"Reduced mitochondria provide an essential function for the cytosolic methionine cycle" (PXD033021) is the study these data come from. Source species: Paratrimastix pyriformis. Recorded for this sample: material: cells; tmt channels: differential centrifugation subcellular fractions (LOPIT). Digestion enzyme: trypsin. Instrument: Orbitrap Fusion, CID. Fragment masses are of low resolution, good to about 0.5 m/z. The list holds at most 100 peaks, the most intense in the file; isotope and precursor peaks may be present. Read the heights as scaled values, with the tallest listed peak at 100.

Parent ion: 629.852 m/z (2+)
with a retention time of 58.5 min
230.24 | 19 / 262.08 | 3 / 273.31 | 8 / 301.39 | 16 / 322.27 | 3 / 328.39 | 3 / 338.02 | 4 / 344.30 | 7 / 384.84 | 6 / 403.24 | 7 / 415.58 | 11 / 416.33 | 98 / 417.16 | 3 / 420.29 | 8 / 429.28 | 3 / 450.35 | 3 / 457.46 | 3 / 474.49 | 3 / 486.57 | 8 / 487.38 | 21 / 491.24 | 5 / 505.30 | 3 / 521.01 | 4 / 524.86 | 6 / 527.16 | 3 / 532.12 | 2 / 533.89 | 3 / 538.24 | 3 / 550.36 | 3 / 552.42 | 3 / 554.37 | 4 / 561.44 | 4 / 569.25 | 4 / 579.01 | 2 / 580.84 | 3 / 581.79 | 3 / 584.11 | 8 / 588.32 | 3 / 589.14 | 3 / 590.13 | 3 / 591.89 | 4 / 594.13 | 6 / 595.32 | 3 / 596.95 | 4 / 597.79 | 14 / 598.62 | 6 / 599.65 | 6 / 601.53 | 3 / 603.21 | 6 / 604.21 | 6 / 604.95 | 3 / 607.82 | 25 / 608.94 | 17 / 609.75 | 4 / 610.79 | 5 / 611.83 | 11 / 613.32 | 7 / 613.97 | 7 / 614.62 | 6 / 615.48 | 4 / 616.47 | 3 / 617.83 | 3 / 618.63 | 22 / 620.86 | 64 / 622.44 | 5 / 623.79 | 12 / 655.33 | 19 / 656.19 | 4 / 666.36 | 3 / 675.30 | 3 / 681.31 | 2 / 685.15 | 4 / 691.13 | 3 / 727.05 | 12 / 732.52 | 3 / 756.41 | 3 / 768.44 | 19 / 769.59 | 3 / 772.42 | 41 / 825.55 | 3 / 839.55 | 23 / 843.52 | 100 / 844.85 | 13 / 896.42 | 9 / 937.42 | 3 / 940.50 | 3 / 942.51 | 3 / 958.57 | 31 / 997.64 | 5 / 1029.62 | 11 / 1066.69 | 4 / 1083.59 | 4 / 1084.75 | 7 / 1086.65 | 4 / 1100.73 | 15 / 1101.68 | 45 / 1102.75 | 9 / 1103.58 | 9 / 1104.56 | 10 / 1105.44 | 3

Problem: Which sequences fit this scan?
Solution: (tmt)-ADAPALAGTSR
Reliability: 99%

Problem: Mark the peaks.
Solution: 273.31 is a1 | 301.39 is b1 | 403.24 is y4-NH3 | 416.33 is b2 | 417.16 is b2 M+1 | 420.29 is y4 | 487.38 is b3 | 491.24 is y5 | 620.86 is precursor-H2O 2+ | 655.33 is b5 | 656.19 is b5 M+1 | 768.44 is b6 | 769.59 is b6 M+1 | 772.42 is y8 | 825.55 is y9-H2O | 839.55 is b7 | 843.52 is y9 | 896.42 is b8 | 940.50 is y10-H2O | 958.57 is y10 | 997.64 is b9 | 1066.69 is b10-H2O | 1084.75 is b10